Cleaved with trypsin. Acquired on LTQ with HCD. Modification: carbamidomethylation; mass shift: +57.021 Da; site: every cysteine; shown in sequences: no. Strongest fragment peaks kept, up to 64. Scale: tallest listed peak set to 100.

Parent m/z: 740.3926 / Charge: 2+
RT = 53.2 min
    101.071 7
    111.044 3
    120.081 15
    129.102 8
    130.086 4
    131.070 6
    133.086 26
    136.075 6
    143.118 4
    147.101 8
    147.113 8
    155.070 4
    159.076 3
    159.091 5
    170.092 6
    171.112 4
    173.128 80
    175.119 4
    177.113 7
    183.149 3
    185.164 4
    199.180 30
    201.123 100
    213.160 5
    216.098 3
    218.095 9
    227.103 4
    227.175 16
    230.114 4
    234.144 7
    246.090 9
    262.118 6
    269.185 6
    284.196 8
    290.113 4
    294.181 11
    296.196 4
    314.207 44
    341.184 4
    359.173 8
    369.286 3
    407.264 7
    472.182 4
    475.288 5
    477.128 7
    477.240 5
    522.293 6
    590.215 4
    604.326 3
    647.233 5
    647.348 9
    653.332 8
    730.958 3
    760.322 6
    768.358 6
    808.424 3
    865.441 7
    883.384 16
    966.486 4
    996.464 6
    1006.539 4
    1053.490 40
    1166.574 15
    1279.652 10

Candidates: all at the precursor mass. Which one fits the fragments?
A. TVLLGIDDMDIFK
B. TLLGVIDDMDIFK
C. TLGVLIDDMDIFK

Answer: A (TVLLGIDDMDIFK). b and y ions matched: 13 for A, 8 for B and 8 for C.

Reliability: confident
Fragment annotation: 147.11 [y1+] | 294.18 [y2+] | 407.26 [y3+] | 522.29 [y4+] | 653.33 [y5+] | 768.36 [y6+] | 883.38 [y7+] | 996.46 [y8+] | 1053.49 [y9+] | 1166.57 [y10+] | 1279.65 [y11+] | 201.12 [b2+] | 314.21 [b3+] | 129.10 [y1-H2O+] | 130.09 [y1-NH3+] | 296.20 [b3-H2O+] | 173.13 [a2+] | 143.12 [LG-CO internal] | 171.11 [LG internal] | 185.16 [VL-CO internal] | 199.18 [LL-CO internal] | 213.16 [VL internal] | 227.18 [LL internal] | 284.20 [LLG internal] | 477.13 [DDMD internal] | 120.08 [immonium F]